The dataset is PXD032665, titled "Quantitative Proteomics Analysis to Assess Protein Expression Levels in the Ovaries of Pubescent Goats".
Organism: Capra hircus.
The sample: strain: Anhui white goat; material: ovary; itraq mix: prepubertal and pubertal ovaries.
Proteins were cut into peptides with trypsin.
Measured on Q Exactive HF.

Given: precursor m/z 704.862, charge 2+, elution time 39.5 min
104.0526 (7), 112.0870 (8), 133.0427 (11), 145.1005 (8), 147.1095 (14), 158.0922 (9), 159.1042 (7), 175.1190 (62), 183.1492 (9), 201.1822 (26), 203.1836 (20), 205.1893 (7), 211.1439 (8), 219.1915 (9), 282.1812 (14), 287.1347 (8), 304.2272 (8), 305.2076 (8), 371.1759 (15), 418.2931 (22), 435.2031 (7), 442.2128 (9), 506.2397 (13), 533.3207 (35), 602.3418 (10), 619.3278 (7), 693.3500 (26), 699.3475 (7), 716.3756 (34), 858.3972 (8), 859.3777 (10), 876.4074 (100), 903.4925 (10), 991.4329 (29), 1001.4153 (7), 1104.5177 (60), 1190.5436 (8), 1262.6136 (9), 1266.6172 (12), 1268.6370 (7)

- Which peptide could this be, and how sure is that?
  (itraq8)-LDC(cam)PLAMER - 0.99

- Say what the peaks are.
  175.1190 is y_1; 435.2031 is y_3; 506.2397 is y_4; 619.3278 is y_5; 716.3756 is y_6; 876.4074 is y_7; 991.4329 is y_8; 418.2931 is b_1; 533.3207 is b_2; 693.3500 is b_3; 903.4925 is b_5; 158.0922 is y_1-NH3; 287.1347 is y_2-NH3; 699.3475 is y_6-NH3; 858.3972 is y_7-H2O; 859.3777 is y_7-NH3; 183.1492 is internal-PL-CO; 211.1439 is internal-PL; 282.1812 is internal-PLA; 371.1759 is internal-C(cam)PL; 442.2128 is internal-C(cam)PLA; 104.0526 is imm M; 112.0870 is imm R-NH3; 133.0427 is imm C(cam)

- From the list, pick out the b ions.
  b1, b2, b3 and b5.

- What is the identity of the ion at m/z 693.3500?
  What appears at m/z 693.3500 is b_3, namely the first 3 residues (LDC), charge 1+.

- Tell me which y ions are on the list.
  y1, y3, y4, y5, y6, y7 and y8.